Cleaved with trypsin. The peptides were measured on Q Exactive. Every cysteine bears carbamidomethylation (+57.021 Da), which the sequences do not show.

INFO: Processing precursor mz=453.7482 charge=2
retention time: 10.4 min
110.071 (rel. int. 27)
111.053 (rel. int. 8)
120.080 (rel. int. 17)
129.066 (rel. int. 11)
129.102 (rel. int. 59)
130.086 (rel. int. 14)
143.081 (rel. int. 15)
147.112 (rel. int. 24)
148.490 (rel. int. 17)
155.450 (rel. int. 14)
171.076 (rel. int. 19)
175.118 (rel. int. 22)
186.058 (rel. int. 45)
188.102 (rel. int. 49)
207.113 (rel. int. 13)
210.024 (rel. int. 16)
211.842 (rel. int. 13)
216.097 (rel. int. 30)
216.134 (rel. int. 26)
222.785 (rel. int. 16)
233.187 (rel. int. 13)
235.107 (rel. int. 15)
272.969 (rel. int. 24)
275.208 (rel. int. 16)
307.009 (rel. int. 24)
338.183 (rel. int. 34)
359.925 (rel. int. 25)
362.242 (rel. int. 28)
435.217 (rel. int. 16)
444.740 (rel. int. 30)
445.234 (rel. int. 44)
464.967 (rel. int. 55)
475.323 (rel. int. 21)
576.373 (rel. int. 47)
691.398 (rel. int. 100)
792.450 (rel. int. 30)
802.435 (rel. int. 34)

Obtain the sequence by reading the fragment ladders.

The precursor sits at m/z 453.7482 with charge 2+, so the neutral mass is 905.482 Da.

y ions: C-terminus first, starting mass water plus a proton (19.018):
y1 147.112: +128.094 = K
y2 275.208: +128.096 = K
y3 362.242: +87.034 = S
y4 475.323: +113.081 = L/I
y5 576.373: +101.050 = T
y6 691.398: +115.025 = D
y7 792.450: +101.052 = T
From the final y ion to the full peptide (MH+): 114.04 = N

Spectrum assigned to NTDTLSKK (calc. 905.482 Da). The mass differences alone cannot distinguish L from I.

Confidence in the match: confident, 99%
Assignments: 147.112 y1; 275.208 y2; 362.242 y3; 475.323 y4; 576.373 y5; 691.398 y6; 792.450 y7; 216.097 b2; 129.102 y1-H2O; 130.086 y1-NH3; 188.102 a2; 444.740 precursor-H2O++; 445.234 precursor-NH3++; 216.134 int(SK)